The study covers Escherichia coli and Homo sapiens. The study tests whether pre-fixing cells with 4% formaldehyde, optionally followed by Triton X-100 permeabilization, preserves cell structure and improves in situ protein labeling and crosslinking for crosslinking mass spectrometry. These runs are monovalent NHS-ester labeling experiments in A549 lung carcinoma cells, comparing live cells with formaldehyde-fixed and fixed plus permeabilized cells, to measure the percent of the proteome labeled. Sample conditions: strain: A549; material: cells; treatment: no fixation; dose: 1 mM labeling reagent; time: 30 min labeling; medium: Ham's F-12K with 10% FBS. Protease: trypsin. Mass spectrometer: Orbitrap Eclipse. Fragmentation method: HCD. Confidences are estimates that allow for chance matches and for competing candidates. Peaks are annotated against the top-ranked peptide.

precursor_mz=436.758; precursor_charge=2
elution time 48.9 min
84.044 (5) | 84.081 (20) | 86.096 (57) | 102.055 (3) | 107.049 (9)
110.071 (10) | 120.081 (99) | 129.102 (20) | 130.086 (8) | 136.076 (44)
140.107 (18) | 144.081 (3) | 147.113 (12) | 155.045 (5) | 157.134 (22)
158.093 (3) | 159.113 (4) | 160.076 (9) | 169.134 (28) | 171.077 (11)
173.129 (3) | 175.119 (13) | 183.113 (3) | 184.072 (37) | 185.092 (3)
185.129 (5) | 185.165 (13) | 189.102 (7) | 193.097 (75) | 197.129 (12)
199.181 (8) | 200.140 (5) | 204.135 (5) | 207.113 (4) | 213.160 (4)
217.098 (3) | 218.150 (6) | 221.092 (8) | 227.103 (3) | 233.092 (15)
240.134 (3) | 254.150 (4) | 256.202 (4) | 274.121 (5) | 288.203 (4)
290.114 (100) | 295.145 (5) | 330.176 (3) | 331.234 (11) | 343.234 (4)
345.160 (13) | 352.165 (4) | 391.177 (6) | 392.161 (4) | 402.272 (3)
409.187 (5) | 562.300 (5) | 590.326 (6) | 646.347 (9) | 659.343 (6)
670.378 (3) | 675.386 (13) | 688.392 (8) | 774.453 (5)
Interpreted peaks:
y1: 147.113
y2: 331.234
y5: 688.392
b2: 185.129
y1-18: 129.102
y1-17: 130.086
y5-18: 670.378
a2: 157.134
Imm-E-18: 84.044
Imm-K-17: 84.081
Imm-L/I: 86.096
Imm-E: 102.055
Candidate peptides:
1. AIELDK[+56.0262]K [unlikely, 25%]
2. another sequence or form [likely, 75%]